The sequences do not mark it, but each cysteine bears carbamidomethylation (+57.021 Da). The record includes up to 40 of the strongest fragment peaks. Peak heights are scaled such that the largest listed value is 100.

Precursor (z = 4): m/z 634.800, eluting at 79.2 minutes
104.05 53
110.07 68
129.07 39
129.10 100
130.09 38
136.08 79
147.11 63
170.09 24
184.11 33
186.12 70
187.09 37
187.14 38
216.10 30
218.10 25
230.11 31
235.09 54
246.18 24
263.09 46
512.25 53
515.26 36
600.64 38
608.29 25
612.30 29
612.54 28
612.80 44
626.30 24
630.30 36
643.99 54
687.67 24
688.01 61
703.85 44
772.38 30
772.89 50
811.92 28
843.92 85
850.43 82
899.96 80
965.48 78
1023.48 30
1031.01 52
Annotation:
m/z 129.10: y1-H2O
m/z 850.43: y15²⁺
m/z 899.96: y16²⁺
m/z 136.08: imm(Y)
m/z 965.48: y17²⁺
m/z 110.07: imm(H)
m/z 147.11: y1
m/z 643.99: y17³⁺
m/z 235.09: MM-CO internal
m/z 104.05: imm(M)
m/z 512.25: y8²⁺
m/z 1031.01: y18²⁺
m/z 772.89: y13²⁺+i
m/z 263.09: MM internal
m/z 703.85: y12²⁺
m/z 129.07: b2
m/z 130.09: y1-NH3
m/z 515.26: y13³⁺
m/z 630.30: precursor-H2O⁴⁺
m/z 230.11: b3
m/z 772.38: y13²⁺
m/z 1023.48: y8
m/z 687.67: y18³⁺
m/z 246.18: y2
Top candidate: AGTN[Deamidated]MMMVGVHGPKTPCEEVYVK
How sure: 75%
Runners-up: AGTNMMMVGVHGPKTPCEEVYVK at M+1 (prob. 25%)
Deamidation and a 13C precursor both add about 1 Da.
Protein: Filamin-C (FLNC, Q14315)
Protein positions: 2663-2685

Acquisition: Species of origin: Homo sapiens. Conditions of this sample: strain: K562; material: cytoplasmic fraction; extract: total protein; method: nanoLC-MS/MS Q Exactive Plus, data-dependent. The proteins were cleaved with trypsin. Acquired with HCD fragmentation.